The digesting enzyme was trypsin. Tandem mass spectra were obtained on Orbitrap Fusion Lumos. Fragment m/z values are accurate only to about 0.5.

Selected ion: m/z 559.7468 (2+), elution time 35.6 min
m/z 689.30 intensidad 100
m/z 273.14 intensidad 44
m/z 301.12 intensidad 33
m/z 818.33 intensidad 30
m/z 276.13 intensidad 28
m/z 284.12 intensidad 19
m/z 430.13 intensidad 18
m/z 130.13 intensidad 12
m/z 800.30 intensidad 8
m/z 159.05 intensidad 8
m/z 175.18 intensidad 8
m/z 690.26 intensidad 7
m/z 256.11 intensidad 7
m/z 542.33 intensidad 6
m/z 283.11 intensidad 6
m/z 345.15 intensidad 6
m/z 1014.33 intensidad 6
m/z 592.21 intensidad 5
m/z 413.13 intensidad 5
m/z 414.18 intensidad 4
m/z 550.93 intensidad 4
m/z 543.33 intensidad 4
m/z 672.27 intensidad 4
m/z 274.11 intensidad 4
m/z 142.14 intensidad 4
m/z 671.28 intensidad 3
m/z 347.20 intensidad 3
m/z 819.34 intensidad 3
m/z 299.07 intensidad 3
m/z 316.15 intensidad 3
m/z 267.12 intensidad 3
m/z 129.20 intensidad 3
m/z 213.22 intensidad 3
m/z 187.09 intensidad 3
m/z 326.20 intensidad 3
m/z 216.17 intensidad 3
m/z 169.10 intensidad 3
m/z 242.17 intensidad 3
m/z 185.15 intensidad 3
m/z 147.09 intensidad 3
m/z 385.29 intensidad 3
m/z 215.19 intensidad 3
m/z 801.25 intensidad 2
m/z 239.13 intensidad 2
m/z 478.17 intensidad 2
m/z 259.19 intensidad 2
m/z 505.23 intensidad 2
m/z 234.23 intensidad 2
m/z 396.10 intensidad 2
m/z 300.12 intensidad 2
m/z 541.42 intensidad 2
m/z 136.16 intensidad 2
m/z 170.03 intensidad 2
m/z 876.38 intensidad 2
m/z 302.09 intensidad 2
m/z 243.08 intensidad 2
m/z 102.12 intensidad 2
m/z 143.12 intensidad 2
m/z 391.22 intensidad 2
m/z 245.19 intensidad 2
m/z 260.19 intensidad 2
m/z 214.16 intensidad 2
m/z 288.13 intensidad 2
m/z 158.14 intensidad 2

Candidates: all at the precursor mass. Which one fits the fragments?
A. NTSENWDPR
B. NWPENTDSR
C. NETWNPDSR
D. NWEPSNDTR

Selected: D, NWEPSNDTR.

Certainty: 0.99
Fragment assignments: y6 at 689.30, a2 at 273.14, b2 at 301.12, y7 at 818.33, y2 at 276.13, b2-NH3 at 284.12, b3 at 430.13, y7-H2O at 800.30, imm W at 159.05, y1 at 175.18, y6 isotope at 690.26, b2-H2O at 283.11, y6++ at 345.15, y5 at 592.21, b3-NH3 at 413.13, y6-NH3 at 672.27, y6-H2O at 671.28, y7 isotope at 819.34, y2-NH3 at 259.19, y4 at 505.23, y3 at 391.22